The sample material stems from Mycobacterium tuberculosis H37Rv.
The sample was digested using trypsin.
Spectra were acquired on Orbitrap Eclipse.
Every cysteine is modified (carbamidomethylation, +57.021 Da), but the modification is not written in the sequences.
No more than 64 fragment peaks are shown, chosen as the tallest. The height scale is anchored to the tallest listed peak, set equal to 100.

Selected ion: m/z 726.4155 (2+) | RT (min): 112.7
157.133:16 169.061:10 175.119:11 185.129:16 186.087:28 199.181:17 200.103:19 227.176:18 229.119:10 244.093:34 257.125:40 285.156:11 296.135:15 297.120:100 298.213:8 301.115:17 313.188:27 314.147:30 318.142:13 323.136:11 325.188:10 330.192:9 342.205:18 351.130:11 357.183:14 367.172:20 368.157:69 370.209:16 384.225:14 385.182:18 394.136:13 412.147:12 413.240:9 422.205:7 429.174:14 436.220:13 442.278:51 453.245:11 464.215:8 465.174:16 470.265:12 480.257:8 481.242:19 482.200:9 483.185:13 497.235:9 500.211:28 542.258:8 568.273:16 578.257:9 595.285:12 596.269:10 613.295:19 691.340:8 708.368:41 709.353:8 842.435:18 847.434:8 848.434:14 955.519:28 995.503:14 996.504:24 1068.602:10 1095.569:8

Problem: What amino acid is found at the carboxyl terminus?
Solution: R = arginine.

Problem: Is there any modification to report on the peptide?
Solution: No reportable modification.

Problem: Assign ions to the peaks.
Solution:
m/z 157.13: a2
m/z 175.12: y1
m/z 185.13: b2
m/z 313.19: b3
m/z 384.23: b4
m/z 442.28: y4
m/z 842.44: y8
m/z 955.52: y9
m/z 1068.60: y10

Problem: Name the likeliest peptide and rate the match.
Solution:
  LAQAILDGIDPAVR	99%

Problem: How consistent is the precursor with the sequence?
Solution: The theoretical m/z is 726.4145, which gives an error of +1.4 ppm.

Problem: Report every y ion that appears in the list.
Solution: y1, y4, y8, y9 and y10.